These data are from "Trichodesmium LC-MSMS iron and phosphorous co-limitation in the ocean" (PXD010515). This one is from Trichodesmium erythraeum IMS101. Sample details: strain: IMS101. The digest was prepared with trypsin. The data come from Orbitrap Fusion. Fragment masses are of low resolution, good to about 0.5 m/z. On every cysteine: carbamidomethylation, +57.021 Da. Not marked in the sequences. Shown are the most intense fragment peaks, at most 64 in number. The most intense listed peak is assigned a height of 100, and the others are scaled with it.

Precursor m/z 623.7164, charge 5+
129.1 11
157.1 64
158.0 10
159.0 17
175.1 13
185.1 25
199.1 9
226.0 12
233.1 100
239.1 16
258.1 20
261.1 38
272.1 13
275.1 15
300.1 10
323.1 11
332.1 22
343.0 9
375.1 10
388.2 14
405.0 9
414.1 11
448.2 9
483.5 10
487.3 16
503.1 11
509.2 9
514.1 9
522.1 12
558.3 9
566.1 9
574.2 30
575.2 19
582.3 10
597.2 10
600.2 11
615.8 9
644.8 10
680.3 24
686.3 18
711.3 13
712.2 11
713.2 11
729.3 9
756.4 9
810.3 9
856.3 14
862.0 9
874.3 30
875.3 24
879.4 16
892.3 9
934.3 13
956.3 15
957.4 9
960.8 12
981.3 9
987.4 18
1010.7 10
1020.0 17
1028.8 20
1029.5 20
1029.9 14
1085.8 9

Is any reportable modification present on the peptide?
The answer is no.

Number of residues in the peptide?
Peptide length = 26 residues.

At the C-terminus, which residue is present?
That is lysine (K).

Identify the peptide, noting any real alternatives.
FIAISNGELIHTEESEDNKIYHWIQK (99%)

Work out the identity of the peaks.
[(159.0, "Imm-W"), (233.1, "a2"), (258.1, "y2-NH3"), (261.1, "b2"), (275.1, "y2"), (332.1, "b3"), (388.2, "y3"), (574.2, "y4"), (686.3, "b7-NH3 or y16+++"), (711.3, "y5"), (713.2, "b13++"), (856.3, "y6-H2O"), (874.3, "y6"), (987.4, "y7"), (1028.8, "y16++")]

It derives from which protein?
Aminopeptidase N (Tery_0295, Q119P9), residues 174 to 199.